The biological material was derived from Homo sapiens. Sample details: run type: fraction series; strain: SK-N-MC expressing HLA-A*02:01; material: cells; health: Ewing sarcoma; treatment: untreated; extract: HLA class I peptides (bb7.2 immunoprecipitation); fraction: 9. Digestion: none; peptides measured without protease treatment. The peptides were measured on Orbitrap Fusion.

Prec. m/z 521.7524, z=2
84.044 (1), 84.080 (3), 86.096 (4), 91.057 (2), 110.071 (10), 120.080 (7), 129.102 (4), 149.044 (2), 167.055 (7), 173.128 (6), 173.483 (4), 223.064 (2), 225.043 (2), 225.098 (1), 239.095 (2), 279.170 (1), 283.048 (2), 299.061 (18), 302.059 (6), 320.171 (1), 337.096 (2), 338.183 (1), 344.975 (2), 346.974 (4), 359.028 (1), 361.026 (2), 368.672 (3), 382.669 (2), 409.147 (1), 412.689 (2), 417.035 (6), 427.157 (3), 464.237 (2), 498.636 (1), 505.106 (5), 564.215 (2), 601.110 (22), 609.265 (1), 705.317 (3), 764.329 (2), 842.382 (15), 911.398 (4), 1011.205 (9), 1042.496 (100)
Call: SIHSDSHFL
Estimated confidence: very likely, 95%
PTMs: none | Calculated mass: 1041.4880 Da | Precursor error: +2.2 ppm | Explained intensity: 58% | Bonds covered: 4 of 8 | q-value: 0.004 | From protein: 1-phosphatidylinositol 3-phosphate 5-kinase (PIKFYVE, Q9Y2I7) | Protein positions: 2001-2009 | Species: Homo sapiens | Measured neutral mass: 1041.490 Da
Fragment matches:
279.170 y2
705.317 y6
842.382 y7
338.183 b3
764.329 b7
382.669 b7^2
911.398 b8
412.689 y7-H2O^2
320.171 b3-H2O
609.265 b6-H2O
173.128 a2
1042.496 p
427.157 int HSDS
86.096 imm. L/I
110.071 imm. H
120.080 imm. F